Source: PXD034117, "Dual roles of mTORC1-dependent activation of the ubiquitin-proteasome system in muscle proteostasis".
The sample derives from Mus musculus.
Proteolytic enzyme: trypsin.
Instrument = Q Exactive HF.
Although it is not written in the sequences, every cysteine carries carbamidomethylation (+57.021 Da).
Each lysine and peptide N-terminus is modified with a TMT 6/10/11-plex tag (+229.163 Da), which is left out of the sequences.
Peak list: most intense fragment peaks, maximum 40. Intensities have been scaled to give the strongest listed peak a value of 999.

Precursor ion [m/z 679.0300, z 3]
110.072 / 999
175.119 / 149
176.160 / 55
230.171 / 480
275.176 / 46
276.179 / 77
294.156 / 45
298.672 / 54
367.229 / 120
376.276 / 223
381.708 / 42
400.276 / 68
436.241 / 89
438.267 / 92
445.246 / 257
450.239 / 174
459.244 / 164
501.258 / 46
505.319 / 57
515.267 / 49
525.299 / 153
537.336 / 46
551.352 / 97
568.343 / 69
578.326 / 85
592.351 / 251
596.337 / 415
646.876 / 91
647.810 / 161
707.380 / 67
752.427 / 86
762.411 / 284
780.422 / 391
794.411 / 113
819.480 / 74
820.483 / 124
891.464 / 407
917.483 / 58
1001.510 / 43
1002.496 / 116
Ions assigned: 376.276 y1 | 505.319 y2 | 592.351 y3 | 707.380 y4 | 794.411 y5 | 891.464 y6 | 367.229 b1 | 438.267 b2 | 525.299 b3 | 596.337 b4 | 298.672 b4^2 | 780.422 b6 | 917.483 b7 | 459.244 b7^2 | 1001.510 y7-H2O | 1002.496 y7-NH3 | 501.258 y7-H2O^2 | 578.326 b4-H2O | 762.411 b6-H2O | 381.708 b6-H2O^2 | 450.239 b7-H2O^2 | 568.343 a4 | 752.427 a6 | 110.072 imm(H) | 230.171 whole tag
Hits:
#1 HASAPSHVQPSDSEK (firm)
Elemental formula: C81[13C]8H141N23[15N]2O29; Theoretical neutral mass: 2034.0536 Da; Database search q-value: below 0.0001; From protein: TBC1 domain family member 4 (Tbc1d4, Q8BYJ6); Protein positions: 346-360; Taxon: Mus musculus; Observed mass: 2034.068 Da